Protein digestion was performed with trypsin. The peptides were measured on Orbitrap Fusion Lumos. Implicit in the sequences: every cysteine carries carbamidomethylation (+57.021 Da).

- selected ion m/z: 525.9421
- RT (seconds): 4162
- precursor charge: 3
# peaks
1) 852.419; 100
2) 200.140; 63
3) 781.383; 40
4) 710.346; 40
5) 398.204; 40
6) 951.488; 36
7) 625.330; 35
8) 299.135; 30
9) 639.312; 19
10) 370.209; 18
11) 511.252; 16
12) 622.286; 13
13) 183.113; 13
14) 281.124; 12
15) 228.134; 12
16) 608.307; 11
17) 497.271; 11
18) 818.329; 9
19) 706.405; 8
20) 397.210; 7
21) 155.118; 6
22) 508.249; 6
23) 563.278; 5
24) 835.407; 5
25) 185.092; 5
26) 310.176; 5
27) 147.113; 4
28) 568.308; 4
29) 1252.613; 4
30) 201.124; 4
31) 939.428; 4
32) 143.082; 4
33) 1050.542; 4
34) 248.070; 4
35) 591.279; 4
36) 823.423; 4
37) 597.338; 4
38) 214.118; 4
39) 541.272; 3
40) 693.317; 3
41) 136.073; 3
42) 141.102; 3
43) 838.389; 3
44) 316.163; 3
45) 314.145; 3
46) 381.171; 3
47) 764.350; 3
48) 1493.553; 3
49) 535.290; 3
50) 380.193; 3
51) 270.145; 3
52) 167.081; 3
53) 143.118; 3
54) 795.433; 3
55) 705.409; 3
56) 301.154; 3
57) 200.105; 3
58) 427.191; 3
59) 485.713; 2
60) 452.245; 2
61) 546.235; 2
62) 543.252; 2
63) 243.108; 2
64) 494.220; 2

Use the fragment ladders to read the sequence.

The 3+ precursor ion, m/z 525.9421, has neutral mass 1574.804 Da.

y series | from C-terminus | start H2O + H+ (19.018):
y1 147.113: +128.095 = K
y2 310.176: +163.063 = Y
y3 397.210: +87.034 = S
y4 511.252: +114.042 = N
y5 639.312: +128.060 = Q
y6 710.346: +71.034 = A
y7 781.383: +71.037 = A
y8 852.419: +71.036 = A
y9 951.488: +99.069 = V
From the end of the y ladder to the whole peptide (MH+): 624.32 = unidentified residues

The b ladder begins at 1.007 (a proton) and is read from the N-terminus:
b2 228.134: +227.127 = tentatively A + R, or L/I + N, or Q + V, order unknown
b ion 625.330: +397.196 = unidentified residues
b ion 795.433: +170.103 = tentatively A + V, or G + L/I, order unknown

Result: (227.127 Da)(397.196 Da)VAAAQNSYK, incomplete where a mass is shown.

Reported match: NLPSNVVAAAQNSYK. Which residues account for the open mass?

The gap of 227.127 is NL, calculated 227.127.
The gap of 397.196 is PSNV, calculated 397.196.
Calculated mass 1574.805 Da; observed 1574.804 Da.

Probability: 99%
Peak labels: 143.08 = AA internal; 147.11 = y1+; 167.08 = PS-H2O internal; 185.09 = PS internal; 200.14 = a2+; 214.12 = NV internal; 228.13 = b2+; 243.11 = QN internal; 281.12 = PSN-H2O internal; 299.14 = PSN internal; 310.18 = y2+; 314.15 = AQN internal; 397.21 = y3+; 398.20 = PSNV internal; 494.22 = y4-NH3+; 497.27 = PSNVV internal; 508.25 = b5-H2O+; 511.25 = y4+; 568.31 = PSNVVA internal; 597.34 = a6+; 608.31 = b6-NH3+; 622.29 = y5-NH3+; 625.33 = b6+; 639.31 = y5+; 693.32 = y6-NH3+; 710.35 = y6+; 764.35 = y7-NH3+; 781.38 = y7+; 795.43 = b8+; 852.42 = y8+; 951.49 = y9+